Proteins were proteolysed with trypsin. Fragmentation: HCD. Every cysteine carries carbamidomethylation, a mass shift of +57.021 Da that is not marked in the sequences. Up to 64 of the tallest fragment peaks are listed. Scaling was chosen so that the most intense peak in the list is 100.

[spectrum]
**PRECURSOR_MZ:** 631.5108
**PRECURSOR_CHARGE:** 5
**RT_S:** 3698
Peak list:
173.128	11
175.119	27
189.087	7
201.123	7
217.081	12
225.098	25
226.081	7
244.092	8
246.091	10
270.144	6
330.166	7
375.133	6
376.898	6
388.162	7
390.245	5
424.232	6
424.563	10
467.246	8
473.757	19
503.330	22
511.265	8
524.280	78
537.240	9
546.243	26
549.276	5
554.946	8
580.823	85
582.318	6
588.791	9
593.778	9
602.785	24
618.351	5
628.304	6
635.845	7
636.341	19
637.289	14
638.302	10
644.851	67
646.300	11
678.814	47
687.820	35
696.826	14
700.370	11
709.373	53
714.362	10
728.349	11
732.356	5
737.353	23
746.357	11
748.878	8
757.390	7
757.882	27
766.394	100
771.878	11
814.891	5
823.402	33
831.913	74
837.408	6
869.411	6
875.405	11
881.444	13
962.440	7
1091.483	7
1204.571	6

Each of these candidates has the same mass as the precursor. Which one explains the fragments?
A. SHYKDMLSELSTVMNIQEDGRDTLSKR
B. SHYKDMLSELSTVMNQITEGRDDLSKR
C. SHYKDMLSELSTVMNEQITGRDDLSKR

The answer is C, SHYKDMLSELSTVMNEQITGRDDLSKR.

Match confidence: 99%
Peak assignments: 173.128 is internal-LS-CO, 175.119 is y1, 189.087 is internal-ST, 201.123 is internal-LS, 217.081 is internal-SE, 225.098 is b2, 226.081 is internal-NE-H2O, 244.092 is internal-NE, 246.091 is internal-MN, 330.166 is internal-LSE, 375.133 is internal-MNE, 388.162 is b3, 390.245 is y3, 473.757 is y8(2+), 503.330 is y4, 511.265 is y13(3+), 524.280 is y9(2+), 537.240 is b9-H2O(2+), 546.243 is b9(2+), 554.946 is y14(3+), 580.823 is y10(2+), 593.778 is b10-H2O(2+), 602.785 is b10(2+), 618.351 is y5, 635.845 is y11-H2O(2+), 636.341 is y11-NH3(2+), 644.851 is y11(2+), 646.300 is b11(2+), 687.820 is b12-H2O(2+), 696.826 is b12(2+), 700.370 is y12-H2O(2+), 709.373 is y12(2+), 737.353 is b13-H2O(2+), 746.357 is b13(2+), 757.390 is y13-H2O(2+), 757.882 is y13-NH3(2+), 766.394 is y13(2+), 823.402 is y14-NH3(2+), 831.913 is y14(2+), 875.405 is b7, 881.444 is y15(2+), 962.440 is b8, 1091.483 is b9, 1204.571 is b10